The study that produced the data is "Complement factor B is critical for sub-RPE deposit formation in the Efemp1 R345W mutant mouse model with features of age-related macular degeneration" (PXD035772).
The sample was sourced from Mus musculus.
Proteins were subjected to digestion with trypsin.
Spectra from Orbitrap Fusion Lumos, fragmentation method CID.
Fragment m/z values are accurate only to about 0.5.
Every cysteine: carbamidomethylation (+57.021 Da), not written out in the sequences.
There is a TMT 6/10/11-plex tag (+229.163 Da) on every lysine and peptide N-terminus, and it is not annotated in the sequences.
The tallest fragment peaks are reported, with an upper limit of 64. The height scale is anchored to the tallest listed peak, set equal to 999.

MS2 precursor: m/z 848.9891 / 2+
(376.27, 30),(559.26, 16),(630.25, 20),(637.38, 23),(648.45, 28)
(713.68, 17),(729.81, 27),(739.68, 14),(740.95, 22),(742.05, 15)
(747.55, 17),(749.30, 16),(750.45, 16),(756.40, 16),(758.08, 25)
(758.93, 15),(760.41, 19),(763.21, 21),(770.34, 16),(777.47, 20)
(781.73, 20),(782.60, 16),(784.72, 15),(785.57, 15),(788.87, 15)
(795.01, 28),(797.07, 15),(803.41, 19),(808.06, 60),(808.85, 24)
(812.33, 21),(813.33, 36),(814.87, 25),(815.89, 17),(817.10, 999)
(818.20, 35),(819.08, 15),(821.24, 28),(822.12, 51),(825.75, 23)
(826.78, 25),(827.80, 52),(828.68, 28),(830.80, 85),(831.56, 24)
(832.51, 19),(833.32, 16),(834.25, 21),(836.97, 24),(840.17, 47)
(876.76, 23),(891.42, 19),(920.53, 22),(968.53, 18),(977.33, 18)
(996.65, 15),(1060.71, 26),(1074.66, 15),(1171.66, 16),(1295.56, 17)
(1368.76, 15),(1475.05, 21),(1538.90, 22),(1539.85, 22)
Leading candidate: VETAM[+15.9949]GLLNFK - fairly high, 85%
Modified residues: oxidation on M5 | Elemental formula: C71[13C]8H131N15[15N]2O21S | Precursor error: +0.1 ppm | Explained intensity: 8% | Source protein: Citramalyl-CoA lyase, mitochondrial (Clybl, Q8R4N0) | Precursor neutral mass: 1695.964 Da | Cleavage: one end was not made by the enzyme | Order not fixed by the main ion series: V1-M5, N9-F10
Fragment matches: y1 = 376.27 | y3 = 637.38 | b5 = 777.47 | b6 = 834.25 | precursor-18(2+) = 840.17 | y6 = 920.53 | b8 = 1060.71